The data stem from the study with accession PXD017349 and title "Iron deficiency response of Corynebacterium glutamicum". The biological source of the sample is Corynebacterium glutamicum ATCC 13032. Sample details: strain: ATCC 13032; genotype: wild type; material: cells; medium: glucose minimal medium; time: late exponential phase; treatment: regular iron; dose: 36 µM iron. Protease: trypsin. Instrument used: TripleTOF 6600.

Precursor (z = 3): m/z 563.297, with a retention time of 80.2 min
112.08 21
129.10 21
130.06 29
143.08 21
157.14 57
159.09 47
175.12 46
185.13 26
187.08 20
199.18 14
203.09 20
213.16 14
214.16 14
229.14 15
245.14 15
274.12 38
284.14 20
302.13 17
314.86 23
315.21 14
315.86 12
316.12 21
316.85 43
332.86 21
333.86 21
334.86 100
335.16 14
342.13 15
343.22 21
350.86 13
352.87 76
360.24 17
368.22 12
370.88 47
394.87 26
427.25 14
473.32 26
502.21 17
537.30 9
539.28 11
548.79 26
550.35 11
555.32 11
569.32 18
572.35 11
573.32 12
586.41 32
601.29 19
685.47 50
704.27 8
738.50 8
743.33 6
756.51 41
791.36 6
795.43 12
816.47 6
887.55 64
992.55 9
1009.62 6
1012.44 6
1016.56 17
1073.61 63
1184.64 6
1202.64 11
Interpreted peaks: 175.12 y1 +R; 360.24 y3 +GK; 473.32 y4 +I; 586.41 y5 +I; 685.47 y6 +V; 756.51 y7 +A; 887.55 y8 +M; 1073.61 y10 +GE; 537.30 y10^2+; 1202.64 y11 +E; 185.13 b2 +AL; 1184.64 y11-H2O; 157.14 a2; 159.09 imm(W)
ID: ALDWEGEMAVIIGKR (confidence 99%)
PTMs: none
Theoretical neutral mass: 1686.8763 Da
Explained intensity: 33%
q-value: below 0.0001
Species: Corynebacterium glutamicum
Precursor neutral mass: 1686.869 Da